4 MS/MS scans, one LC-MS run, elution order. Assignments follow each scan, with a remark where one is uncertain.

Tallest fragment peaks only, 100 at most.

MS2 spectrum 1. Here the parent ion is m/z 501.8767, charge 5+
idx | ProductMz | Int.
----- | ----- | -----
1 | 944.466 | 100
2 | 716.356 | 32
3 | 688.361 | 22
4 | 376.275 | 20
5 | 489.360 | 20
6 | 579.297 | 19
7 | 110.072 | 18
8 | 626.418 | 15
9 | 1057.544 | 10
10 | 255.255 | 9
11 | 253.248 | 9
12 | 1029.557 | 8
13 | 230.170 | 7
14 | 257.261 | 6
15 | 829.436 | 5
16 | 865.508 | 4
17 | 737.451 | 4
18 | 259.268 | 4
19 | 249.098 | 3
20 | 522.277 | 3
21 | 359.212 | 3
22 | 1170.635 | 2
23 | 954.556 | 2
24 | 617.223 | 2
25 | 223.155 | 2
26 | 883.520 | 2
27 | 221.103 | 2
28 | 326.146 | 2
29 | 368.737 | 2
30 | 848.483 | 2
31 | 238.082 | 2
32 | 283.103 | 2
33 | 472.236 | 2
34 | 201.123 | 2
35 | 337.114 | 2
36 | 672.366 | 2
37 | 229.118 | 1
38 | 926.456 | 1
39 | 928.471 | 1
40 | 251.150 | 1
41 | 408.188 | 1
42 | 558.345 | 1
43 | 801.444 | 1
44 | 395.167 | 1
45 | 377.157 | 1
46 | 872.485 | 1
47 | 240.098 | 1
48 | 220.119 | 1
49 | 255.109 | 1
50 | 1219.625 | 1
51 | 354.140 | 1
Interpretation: (tmt)-EYGHIDILVNN(-nh3)AAEQHLK(tmt)
Posterior probability: 35%
Other candidates: (tmt)-EYGHIDILVN(-nh3)NAAEQHLK(tmt), probability 35%; other, probability 30%
Same sequence; the site is what is uncertain.
Fragment annotation, taking the likeliest candidate: 110.072 imm. H, 201.123 internal ID-CO, 223.155 internal HI-CO, 229.118 internal ID, 230.170 intact tag, 240.098 internal N(-nh3)AA, 251.150 internal HI, 283.103 internal NN(-nh3)A, 354.140 internal NN(-nh3)AA, 359.212 b1, 376.275 y1, 377.157 internal EQH-H2O, 395.167 internal EQH, 489.360 y2, 522.277 b2, 579.297 b3, 626.418 y3, 688.361 a4, 716.356 b4, 737.451 y4-NH3, 801.444 a5, 829.436 b5, 865.508 y5-H2O, 883.520 y5, 926.456 b6-H2O, 944.466 b6, 954.556 y6, 1029.557 a7, 1057.544 b7, 1170.635 b8, 1219.625 y9-NH3

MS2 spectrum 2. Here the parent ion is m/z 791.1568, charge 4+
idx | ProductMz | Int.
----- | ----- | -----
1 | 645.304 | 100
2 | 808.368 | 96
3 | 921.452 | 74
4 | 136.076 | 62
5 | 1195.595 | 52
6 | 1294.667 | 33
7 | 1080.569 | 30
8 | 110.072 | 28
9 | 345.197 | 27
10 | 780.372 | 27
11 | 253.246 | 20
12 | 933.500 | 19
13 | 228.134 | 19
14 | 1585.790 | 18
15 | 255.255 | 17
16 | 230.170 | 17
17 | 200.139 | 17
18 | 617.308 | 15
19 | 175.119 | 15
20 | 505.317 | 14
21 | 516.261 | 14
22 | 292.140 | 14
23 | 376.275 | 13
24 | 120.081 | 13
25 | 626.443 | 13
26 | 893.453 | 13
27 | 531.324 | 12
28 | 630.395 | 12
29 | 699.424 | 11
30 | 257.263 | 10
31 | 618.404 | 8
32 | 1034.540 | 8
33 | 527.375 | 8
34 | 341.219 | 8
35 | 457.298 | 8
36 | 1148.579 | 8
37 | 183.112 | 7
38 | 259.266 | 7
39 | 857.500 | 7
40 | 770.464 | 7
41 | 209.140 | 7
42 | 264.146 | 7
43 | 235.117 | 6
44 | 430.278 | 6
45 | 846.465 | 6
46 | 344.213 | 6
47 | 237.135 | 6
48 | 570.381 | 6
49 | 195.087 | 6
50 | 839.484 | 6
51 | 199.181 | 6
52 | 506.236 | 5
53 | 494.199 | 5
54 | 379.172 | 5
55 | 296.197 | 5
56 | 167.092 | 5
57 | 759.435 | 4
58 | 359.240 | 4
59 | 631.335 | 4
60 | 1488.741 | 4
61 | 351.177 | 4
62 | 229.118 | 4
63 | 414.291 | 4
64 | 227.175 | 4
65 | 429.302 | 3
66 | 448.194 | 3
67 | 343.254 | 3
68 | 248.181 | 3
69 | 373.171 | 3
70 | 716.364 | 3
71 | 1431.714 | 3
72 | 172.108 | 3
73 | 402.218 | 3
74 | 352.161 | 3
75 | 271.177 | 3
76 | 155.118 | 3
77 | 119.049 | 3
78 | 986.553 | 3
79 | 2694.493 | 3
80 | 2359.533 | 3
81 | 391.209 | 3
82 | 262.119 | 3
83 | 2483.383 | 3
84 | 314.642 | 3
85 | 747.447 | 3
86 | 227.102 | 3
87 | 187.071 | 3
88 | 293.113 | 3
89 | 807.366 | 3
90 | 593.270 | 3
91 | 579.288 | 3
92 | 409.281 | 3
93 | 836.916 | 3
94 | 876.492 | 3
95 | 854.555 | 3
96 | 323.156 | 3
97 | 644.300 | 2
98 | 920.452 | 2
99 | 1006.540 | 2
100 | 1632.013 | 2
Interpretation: (tmt)-N(deam)GNEYLINLIDSPGHVDFSSEVTAALR
Posterior probability: 95%
Fragment annotation: 110.072 imm. H, 120.081 imm. F, 136.076 imm. Y, 167.092 internal GH-CO, 175.119 y1, 195.087 internal GH, 199.181 internal LI-CO, 200.139 internal IN-CO, 209.140 internal HV-CO, 227.175 internal LI, 228.134 internal IN, 229.118 internal ID, 230.170 intact tag, 237.135 internal HV, 271.177 y2-NH3, 292.140 internal PGH, 293.113 internal EY, 341.219 internal LIN, 345.197 b1, 352.161 internal HVD, 359.240 y3, 379.172 internal SPGH, 391.209 internal PGHV, 402.218 b2, 430.278 y4, 506.236 internal PGHVD, 516.261 b3, 531.324 y5, 617.308 a4, 630.395 y6, 645.304 b4, 716.364 y13^2, 759.435 y7, 780.372 a5, 808.368 b5, 836.916 y16^2, 846.465 y8, 893.453 a6, 921.452 b6, 933.500 y9, 1006.540 a7, 1034.540 b7, 1080.569 y10, 1148.579 b8, 1195.595 y11, 1294.667 y12, 1431.714 y13, 1488.741 y14, 1585.790 y15

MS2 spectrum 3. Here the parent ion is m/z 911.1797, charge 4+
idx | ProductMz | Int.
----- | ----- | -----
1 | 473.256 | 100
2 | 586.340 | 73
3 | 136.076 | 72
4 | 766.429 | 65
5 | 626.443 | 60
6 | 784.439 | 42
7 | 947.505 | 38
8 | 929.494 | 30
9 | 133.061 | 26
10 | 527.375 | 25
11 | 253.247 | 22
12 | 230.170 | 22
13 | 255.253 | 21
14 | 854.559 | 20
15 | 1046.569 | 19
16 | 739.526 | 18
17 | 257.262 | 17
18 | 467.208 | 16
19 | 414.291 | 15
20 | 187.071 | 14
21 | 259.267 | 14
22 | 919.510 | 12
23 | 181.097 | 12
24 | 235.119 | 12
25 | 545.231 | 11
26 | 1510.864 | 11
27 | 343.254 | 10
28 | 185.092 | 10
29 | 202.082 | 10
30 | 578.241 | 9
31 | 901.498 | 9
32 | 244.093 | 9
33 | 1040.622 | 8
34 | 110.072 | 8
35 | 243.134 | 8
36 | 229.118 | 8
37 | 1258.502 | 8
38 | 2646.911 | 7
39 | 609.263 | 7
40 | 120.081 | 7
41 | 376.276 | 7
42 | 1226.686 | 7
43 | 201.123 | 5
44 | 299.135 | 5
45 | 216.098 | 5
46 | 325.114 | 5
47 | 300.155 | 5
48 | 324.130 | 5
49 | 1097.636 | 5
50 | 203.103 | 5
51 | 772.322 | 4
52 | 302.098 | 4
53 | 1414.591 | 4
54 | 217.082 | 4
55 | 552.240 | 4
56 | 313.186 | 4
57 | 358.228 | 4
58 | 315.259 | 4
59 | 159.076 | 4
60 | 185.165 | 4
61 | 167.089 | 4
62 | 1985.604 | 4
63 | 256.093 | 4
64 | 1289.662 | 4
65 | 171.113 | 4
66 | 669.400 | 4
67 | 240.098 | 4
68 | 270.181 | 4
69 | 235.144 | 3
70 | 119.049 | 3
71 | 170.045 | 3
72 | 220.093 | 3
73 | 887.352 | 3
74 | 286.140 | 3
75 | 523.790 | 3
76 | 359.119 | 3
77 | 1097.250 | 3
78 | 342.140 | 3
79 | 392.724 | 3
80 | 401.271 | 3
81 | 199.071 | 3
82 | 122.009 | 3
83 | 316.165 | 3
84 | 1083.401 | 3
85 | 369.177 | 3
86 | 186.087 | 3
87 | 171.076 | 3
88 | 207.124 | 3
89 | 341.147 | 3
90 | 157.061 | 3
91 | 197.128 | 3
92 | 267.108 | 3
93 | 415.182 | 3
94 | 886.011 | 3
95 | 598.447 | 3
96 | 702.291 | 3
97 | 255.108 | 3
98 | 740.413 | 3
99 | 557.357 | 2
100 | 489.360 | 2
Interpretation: [+229.1629]-GADIPTYVIGVNEQDYGHEVADIISNASC[+45.9877]TTN
Posterior probability: 60%
Other candidates: other, probability 40%
Fragment annotation: 110.072 imm. H, 133.061 y1, 136.076 imm. Y, 159.076 internal AS, 171.113 internal IG, 185.092 internal TT-H2O, 186.087 internal NA, 187.071 internal AD, 201.123 internal IS, 202.082 internal SN, 203.103 internal TT, 216.098 y2-H2O, 217.082 y2-NH3, 229.118 internal DI, 230.170 intact tag, 244.093 internal NE, 267.108 internal HE, 270.181 internal VIG, 286.140 internal VAD, 300.155 internal ADI, 324.130 internal GHE, 358.228 b2, 415.182 internal EVAD, 473.256 b3, 586.340 b4, 766.429 b6-H2O, 784.439 b6, 919.510 a7, 929.494 b7-H2O, 947.505 b7, 1046.569 b8

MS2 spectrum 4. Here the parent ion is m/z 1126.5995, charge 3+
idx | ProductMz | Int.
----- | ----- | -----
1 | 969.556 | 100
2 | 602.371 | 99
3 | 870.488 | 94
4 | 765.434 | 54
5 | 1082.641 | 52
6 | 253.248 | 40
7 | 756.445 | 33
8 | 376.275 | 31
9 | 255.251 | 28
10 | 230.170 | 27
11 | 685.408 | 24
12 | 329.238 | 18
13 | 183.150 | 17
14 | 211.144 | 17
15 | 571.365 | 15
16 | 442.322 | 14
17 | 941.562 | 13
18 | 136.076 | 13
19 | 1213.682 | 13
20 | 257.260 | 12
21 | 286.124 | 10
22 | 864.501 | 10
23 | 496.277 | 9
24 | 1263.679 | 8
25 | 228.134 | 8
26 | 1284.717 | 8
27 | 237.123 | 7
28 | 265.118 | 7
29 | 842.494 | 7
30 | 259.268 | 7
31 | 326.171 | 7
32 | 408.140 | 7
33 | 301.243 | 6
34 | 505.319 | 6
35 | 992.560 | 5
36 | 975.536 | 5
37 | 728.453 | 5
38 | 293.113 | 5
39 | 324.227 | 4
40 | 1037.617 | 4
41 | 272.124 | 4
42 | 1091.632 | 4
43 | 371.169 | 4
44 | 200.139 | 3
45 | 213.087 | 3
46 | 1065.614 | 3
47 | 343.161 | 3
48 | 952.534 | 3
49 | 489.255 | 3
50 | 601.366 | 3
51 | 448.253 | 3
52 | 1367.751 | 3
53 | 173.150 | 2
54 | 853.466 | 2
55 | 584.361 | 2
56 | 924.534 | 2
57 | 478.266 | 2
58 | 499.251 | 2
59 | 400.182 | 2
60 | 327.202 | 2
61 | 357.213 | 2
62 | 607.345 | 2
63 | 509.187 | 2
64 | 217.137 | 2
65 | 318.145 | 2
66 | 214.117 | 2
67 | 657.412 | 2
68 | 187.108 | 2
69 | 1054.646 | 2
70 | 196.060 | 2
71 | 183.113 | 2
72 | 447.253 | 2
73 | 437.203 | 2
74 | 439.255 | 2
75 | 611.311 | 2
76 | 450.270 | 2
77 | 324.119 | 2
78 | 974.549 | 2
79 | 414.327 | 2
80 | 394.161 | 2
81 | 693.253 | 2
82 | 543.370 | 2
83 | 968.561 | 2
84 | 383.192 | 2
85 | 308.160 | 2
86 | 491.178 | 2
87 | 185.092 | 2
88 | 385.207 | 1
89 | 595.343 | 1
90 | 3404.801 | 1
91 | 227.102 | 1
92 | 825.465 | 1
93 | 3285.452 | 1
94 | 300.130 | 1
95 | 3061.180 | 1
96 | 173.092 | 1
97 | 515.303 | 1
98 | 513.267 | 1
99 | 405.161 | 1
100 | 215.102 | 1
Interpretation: not identified

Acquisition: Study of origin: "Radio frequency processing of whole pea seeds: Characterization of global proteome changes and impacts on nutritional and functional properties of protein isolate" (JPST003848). Taxonomy: Lathyrus oleraceus subsp. oleraceus. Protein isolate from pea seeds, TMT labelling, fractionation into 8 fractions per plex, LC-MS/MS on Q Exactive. Recorded for this sample: material: seed protein isolate. The digesting enzyme was trypsin. Acquisition was done on Q Exactive.